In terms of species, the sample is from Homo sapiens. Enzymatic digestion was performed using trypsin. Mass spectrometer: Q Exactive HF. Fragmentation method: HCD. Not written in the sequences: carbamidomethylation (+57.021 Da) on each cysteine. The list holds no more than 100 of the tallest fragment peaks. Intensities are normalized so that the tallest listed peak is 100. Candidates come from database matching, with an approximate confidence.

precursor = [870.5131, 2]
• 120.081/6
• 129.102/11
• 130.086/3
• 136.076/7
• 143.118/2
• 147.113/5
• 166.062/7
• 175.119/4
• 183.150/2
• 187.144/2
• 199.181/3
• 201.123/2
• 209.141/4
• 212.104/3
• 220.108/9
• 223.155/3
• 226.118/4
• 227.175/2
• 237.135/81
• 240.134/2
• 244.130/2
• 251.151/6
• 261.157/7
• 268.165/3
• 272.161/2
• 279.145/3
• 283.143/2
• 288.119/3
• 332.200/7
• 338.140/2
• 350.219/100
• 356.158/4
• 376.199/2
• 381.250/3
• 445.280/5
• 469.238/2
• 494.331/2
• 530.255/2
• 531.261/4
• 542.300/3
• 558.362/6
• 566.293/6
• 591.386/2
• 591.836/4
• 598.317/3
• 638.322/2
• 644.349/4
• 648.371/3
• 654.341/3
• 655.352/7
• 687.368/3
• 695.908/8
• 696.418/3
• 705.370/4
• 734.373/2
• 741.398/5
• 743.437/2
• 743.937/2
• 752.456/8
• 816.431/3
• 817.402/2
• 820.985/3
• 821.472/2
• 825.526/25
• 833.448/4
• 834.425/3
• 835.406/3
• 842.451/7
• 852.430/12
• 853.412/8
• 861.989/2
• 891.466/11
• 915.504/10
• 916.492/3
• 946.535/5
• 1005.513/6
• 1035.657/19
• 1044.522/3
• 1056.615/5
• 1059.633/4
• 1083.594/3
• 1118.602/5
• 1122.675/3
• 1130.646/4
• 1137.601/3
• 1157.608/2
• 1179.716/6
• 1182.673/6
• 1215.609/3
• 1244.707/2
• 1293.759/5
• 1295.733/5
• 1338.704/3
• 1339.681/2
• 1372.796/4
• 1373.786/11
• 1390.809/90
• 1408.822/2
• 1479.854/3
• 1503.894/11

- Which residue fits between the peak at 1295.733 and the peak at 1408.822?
  Subtraction gives 113.089, which matches the residue mass of leucine or isoleucine (L/I) (113.084).

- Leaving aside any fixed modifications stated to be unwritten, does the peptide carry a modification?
  No modifications to list.

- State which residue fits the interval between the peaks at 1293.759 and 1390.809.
  The two peaks differ by 97.050; this matches proline (P), residue mass 97.053.

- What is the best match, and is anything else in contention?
  VHLPNGSPIPAVLLANK (confidence 99%)

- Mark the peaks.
  y1-H2O+ 129.10, y1-NH3+ 130.09, y1+ 147.11, int. LL-CO 199.18, a2+ 209.14, int. PN 212.10, int. HL-CO 223.16, int. LL 227.18, b2+ 237.14, y2-NH3+ 244.13, int. HL 251.15, y2+ 261.16, int. PAV 268.17, b3+ 350.22, int. PNGS 356.16, int. IPAV 381.25, y4+ 445.28, int. PAVLL 494.33, b11++ 542.30, y5+ 558.36, int. PNGSPI 566.29, int. PIPAVL 591.39, b12++ 591.84, b13++ 648.37, b7-H2O+ 687.37, y14++ 695.91, b14-NH3++ 696.42, b7+ 705.37, y15-H2O++ 743.44, y15-NH3++ 743.94, y15++ 752.46, y16++ 820.99, y8+ 825.53, precursor-NH3++ 861.99, b9+ 915.50, y10+ 1035.66, b11+ 1083.59, y11+ 1122.68, y12+ 1179.72, b12+ 1182.67, y13+ 1293.76, b13+ 1295.73, y14-H2O+ 1372.80, y14-NH3+ 1373.79, y14+ 1390.81, b14+ 1408.82, b15+ 1479.85, y15+ 1503.89

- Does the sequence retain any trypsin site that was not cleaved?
  Count: 0.

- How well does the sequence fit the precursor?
  That is an error of +1.3 ppm, since the calculated m/z is 870.5120.